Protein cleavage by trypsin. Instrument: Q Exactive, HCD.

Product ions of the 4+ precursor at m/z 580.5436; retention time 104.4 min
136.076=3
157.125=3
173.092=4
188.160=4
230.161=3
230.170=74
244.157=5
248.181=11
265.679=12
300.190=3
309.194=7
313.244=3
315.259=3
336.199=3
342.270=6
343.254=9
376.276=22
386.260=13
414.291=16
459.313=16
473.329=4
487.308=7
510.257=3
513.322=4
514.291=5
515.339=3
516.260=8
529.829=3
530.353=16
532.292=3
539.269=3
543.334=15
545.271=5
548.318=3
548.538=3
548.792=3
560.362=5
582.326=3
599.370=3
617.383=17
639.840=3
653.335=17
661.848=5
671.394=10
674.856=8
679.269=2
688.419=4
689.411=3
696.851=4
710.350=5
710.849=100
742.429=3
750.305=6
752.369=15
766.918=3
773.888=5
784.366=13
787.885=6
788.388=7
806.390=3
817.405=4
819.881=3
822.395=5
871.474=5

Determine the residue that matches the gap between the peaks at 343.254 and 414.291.
Delta = 71.037; match: alanine (A) (residue mass 71.037).

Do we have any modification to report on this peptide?
Yes. Modification list: a TMT 6/10/11-plex tag on the N-terminus, oxidation on M11, oxidation on M15 and a TMT 6/10/11-plex tag on K16.

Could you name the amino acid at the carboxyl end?
Residue: lysine (K).

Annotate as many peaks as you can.
376.276 y1 | 343.254 b1 | 414.291 b2 | 543.334 b3 | 671.394 b4 | 742.429 b5 | 871.474 b6 | 514.291 b7++ | 653.335 b9++ | 710.849 b10++ | 784.366 b11++ | 819.881 b12++ | 459.313 y2-CH4SO | 530.353 y3-CH4SO | 617.383 y4-CH4SO | 688.419 y5-CH4SO | 315.259 a1 | 515.339 a3 | 136.076 imm Y | 230.170 whole tag

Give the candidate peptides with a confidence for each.
* [TMT6plex]-LAEQAERYDDM[Oxidation]ASAM[Oxidation]K[TMT6plex] (90%)

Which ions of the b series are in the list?
b1, b2, b3, b4, b5, b6, b7, b9, b10, b11 and b12.

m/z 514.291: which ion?
Assignment for m/z 514.291: b7++, i.e. the first 7 residues (LAEQAER), charge 2+.